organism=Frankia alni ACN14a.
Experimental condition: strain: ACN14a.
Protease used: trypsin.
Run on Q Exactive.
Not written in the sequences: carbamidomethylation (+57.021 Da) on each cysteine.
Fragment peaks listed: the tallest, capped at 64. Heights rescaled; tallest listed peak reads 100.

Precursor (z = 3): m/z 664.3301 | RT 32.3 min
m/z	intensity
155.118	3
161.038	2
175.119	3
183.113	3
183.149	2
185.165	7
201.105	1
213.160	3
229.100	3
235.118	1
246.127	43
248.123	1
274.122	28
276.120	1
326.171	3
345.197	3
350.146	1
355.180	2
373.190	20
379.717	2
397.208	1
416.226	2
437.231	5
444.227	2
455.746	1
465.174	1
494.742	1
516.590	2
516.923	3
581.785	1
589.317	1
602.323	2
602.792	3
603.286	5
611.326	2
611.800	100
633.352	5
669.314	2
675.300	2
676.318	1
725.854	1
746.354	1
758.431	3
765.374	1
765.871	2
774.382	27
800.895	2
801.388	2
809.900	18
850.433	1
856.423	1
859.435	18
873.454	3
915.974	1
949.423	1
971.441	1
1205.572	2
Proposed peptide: CLVAPIDPHDDRVSPSGR - 0.99
Elemental formula: C83H135N27O28S | Cleavages seen: 13 of 17 | Neutral mass: 1989.968 Da | Order not fixed by the main ion series: P8-H9, V13-S14, P15-G17
Ion assignments: 611.800 is y11^2+; 246.127 is a2; 274.122 is b2; 774.382 is y14^2+; 373.190 is b3; 859.435 is y16^2+; 809.900 is y15^2+; 185.165 is internal LV-CO; 437.231 is y8^2+; 603.286 is y11-NH3^2+; 326.171 is internal PID; 213.160 is internal LV; 758.431 is y7; 175.119 is y1; 873.454 is y8; 602.792 is y11-H2O^2+; 345.197 is a3; 669.314 is y12^2+; 801.388 is y15-NH3^2+; 444.227 is b4; 602.323 is y6; 765.871 is y14-NH3^2+; 379.717 is y7^2+; 800.895 is y15-H2O^2+; 355.180 is b3-H2O; 416.226 is y4; 1205.572 is y11-NH3; 465.174 is internal DPHD; 765.374 is y14-H2O^2+; 397.208 is internal APID; 494.742 is y9^2+; 725.854 is y13^2+; 235.118 is internal PH; 856.423 is y8-NH3; 915.974 is y17^2+; 350.146 is internal DPH; 850.433 is y16-H2O^2+